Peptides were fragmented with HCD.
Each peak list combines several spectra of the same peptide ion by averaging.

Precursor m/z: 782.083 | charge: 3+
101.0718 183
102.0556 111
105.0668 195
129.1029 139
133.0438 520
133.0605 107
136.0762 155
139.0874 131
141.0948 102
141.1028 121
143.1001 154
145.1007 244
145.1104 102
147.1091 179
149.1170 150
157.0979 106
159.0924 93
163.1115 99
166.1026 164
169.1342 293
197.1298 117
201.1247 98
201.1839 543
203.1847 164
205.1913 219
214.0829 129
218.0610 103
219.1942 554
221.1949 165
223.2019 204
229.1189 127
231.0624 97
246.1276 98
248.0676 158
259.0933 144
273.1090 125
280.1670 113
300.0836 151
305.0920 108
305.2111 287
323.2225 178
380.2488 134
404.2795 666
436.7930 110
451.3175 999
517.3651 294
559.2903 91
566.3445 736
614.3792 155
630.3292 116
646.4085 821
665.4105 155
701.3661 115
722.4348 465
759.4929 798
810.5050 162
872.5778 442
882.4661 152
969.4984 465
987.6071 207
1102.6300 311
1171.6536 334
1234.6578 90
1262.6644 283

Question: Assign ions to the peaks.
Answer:
451.3175: y1 +K[iTRAQ8plex]
566.3445: y2 +D
665.4105: y3 +V
722.4348: y4 +G
882.4661: y5 +C[Carbamidomethyl]
969.4984: y6 +S
404.2795: b1 +[iTRAQ8plex]-V
517.3651: b2 +L
646.4085: b3 +E
759.4929: b4 +L
872.5778: b5 +I
987.6071: b6 +D
1102.6300: b7 +D
1262.6644: b8 +C[Carbamidomethyl]
1234.6578: a8
129.1029: internal GV-CO
157.0979: internal GV
201.1247: internal IS
218.0610: internal C[Carbamidomethyl]G
229.1189: internal ID
231.0624: internal DD
248.0676: internal SC[Carbamidomethyl]
305.0920: internal SC[Carbamidomethyl]G
102.0556: E immonium
133.0438: C(cam) immonium
305.2111: tag ion

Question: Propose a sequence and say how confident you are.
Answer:
#1 [iTRAQ8plex]-VLELIDDC[Carbamidomethyl]ISC[Carbamidomethyl]GVDK[iTRAQ8plex] 0.99

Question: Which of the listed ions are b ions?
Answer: b1, b2, b3, b4, b5, b6, b7 and b8.